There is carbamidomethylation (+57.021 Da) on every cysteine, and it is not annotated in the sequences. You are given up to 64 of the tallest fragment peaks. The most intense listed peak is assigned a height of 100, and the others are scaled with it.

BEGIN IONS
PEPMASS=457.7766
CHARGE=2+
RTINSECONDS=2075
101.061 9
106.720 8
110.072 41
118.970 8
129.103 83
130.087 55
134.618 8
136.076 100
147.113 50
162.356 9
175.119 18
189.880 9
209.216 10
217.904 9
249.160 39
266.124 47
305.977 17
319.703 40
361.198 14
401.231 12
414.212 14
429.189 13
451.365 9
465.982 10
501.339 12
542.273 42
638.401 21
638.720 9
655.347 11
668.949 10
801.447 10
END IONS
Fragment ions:
110.072 → immonium H
129.103 → y1-H2O
130.087 → y1-NH3
136.076 → immonium Y
147.113 → y1
249.160 → a2
266.124 → internal HQ
319.703 → y5++
401.231 → y6++
414.212 → b3
429.189 → internal YHQ
501.339 → y4
542.273 → b4
638.401 → y5
655.347 → b5
801.447 → y6
Candidate: LYHQLIK
Confidence: almost certain, 99%
Mods: none | Chemical formula: C44H71N11O10 | Theoretical neutral mass: 913.5385 Da | Mass error: +0.1 ppm | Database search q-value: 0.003 | Protein match: Nesprin-2 (SYNE2, Q8WXH0) | Position in protein: 4645-4651 | Measured neutral mass: 913.539 Da | Order taken from the database: none

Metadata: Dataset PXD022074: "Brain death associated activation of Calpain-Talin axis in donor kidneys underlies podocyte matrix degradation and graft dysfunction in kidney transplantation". Biological source: Homo sapiens. The sample: run type: fraction series; material: kidney cortex biopsy, pooled; fraction: gel slice 01. Proteins were digested with trypsin. For these measurements the instrument was Q Exactive HF.